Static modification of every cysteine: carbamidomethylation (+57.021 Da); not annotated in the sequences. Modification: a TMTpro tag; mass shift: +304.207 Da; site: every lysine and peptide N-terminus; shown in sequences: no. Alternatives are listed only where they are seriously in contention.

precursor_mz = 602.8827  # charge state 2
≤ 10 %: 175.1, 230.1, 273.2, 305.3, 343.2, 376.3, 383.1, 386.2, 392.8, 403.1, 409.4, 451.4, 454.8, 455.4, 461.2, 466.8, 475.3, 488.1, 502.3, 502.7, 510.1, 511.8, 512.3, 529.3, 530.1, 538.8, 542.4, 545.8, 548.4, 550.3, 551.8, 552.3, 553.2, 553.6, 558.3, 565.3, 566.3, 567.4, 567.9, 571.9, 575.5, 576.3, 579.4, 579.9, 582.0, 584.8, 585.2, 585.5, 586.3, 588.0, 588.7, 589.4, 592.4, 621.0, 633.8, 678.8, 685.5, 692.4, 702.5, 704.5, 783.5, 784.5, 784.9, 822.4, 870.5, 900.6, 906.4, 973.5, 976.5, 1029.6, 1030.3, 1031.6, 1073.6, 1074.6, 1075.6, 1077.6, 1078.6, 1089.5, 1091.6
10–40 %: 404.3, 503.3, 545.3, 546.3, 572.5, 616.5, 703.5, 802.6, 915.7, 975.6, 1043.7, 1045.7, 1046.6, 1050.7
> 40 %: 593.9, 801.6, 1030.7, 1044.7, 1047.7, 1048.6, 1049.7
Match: VVLSVLDR
How sure: 0.99
Modifications: only the fixed ones; Chemical formula: C48[13C]7H98N12[15N]2O15; Monoisotopic mass: 1203.7512 Da; Error: -0.3 ppm; Protein: Protein translocase subunit SecA (secA, A0A291Q9L4); Position in protein: 781-788; Measured neutral mass: 1203.751 Da
Peak annotations:
| m/z | ion |
|---|---|
| 175.1 | y1 |
| 502.3 | y4 |
| 589.4 | y5 |
| 702.5 | y6 |
| 801.6 | y7 |
| 404.3 | b1 |
| 503.3 | b2 |
| 616.5 | b3 |
| 703.5 | b4 |
| 802.6 | b5 |
| 915.7 | b6 |
| 1030.7 | b7 |
| 273.2 | y2-17 |
| 386.2 | y3-17 |
| 783.5 | y7-18 |
| 376.3 | a1 |
| 475.3 | a2 |
| 784.5 | y7-17 or b5-18 |
| 593.9 | p-18^2 |
| 704.5 | b4 M+1 |
| 1031.6 | b7 M+1 |

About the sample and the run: In terms of species, the sample is from Streptomyces formicae. Sample details: material: whole-cell biomass; medium: SFM agar; time: 5 days growth. The protease here was trypsin. The instrument was Orbitrap Eclipse, and the fragmentation method was CID. Fragment masses are of low resolution, good to about 0.5 m/z.